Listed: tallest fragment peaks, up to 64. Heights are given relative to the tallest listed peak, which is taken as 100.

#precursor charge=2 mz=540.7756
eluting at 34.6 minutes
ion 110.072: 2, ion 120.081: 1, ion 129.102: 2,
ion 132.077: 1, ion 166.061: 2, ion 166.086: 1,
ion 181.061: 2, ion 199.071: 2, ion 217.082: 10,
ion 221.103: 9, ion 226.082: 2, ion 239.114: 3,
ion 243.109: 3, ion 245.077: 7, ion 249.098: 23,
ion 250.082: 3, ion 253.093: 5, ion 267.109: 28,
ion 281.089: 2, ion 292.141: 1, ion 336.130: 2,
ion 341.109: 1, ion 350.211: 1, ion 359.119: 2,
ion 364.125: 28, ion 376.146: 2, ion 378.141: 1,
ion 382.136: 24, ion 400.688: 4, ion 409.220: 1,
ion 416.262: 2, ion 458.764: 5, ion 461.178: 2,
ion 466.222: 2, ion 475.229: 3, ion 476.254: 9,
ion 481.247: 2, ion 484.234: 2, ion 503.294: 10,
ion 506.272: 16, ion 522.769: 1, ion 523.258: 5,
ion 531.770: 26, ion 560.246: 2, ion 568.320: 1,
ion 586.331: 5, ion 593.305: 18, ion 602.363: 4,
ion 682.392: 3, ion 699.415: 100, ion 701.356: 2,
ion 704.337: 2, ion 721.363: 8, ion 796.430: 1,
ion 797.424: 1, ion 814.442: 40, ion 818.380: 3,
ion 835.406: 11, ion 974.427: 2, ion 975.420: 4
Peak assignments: 416.26 y3; 503.29 y4; 602.36 y5; 699.42 y6; 350.21 y6^2+; 814.44 y7; 476.25 y8^2+; 267.11 b2; 382.14 b3; 475.23 b8^2+; 682.39 y6-NH3; 796.43 y7-H2O; 249.10 b2-H2O; 364.13 b3-H2O; 461.18 b4-H2O; 560.25 b5-H2O; 466.22 b8-H2O^2+; 239.11 a2; 531.77 prec-H2O^2+; 253.09 internal-HD; 568.32 internal-PVSQR; 110.07 Imm-H
Matches:
#1 EHDPVSQRL | 0.99
Modified residues: none; Calculated mass: 1079.5360 Da; Matched intensity: 68%; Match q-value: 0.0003; Protein match: LIM domain kinase 2 (LIMK2, P53671); Taxon: Homo sapiens; Neutral mass: 1079.537 Da
Probable co-eluting peptide: DENQSPRSF/2 at m/z 540.24, with 166.09 y1; 245.08 b2; 359.12 b3; 409.22 y3; 506.27 y4; 593.31 y5; 721.36 y6; 835.41 y7

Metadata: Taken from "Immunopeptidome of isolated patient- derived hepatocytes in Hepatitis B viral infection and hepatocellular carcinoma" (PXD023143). Organism(s): Homo sapiens. Experimental condition: extract: HLA-I bound peptides (immunoprecipitation). There was no protease digestion in this experiment. Precursors were fragmented using HCD; instrument: Orbitrap Fusion Lumos.